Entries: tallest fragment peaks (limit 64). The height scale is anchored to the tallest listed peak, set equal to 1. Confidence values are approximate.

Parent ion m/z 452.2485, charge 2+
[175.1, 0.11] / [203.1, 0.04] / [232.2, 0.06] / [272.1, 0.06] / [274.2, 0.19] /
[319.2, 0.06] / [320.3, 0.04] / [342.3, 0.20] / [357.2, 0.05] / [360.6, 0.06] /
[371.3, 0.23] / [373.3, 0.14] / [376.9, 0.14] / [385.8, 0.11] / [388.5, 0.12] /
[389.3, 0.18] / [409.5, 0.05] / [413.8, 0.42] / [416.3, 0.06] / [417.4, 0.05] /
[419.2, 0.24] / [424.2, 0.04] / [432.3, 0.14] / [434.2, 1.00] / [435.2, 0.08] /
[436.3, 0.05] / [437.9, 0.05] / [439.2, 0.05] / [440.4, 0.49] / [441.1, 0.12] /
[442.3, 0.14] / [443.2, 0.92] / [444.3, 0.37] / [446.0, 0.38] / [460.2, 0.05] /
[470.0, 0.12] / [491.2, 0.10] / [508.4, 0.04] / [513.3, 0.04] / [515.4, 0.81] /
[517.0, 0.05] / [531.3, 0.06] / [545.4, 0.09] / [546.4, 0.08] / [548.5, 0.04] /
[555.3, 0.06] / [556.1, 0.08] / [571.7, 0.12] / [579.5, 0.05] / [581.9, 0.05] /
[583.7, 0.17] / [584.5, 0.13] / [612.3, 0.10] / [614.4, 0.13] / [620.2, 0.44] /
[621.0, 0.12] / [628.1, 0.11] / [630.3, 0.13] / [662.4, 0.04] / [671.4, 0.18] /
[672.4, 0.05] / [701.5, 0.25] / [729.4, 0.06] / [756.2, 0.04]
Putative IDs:
* DSSVAAVVR (prob. 99%)
Mods: none | Molecular formula: C37H66N12O14 | Theoretical neutral mass: 902.4821 Da | Residues the ladder does not order: D1-S2
What each peak is:
| m/z | ion |
|---|---|
| 175.1 | y(1) or a(2) |
| 203.1 | b(2) |
| 272.1 | b(3)-H2O |
| 274.2 | y(2) |
| 371.3 | b(4)-H2O |
| 373.3 | y(3) |
| 389.3 | b(4) |
| 442.3 | b(5)-H2O |
| 443.2 | precursor-H2O 2+ |
| 460.2 | b(5) |
| 513.3 | b(6)-H2O |
| 515.4 | y(5) |
| 531.3 | b(6) |
| 612.3 | b(7)-H2O |
| 614.4 | y(6) |
| 630.3 | b(7) |
| 701.5 | y(7) |
| 729.4 | b(8) |

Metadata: The study covers Bathymodiolus thermophilus and Bathymodiolus azoricus. Recorded for this sample: material: gill tissue. Enzyme used for proteolysis: trypsin. Fragments were measured at unit resolution, so match them within 0.5 m/z.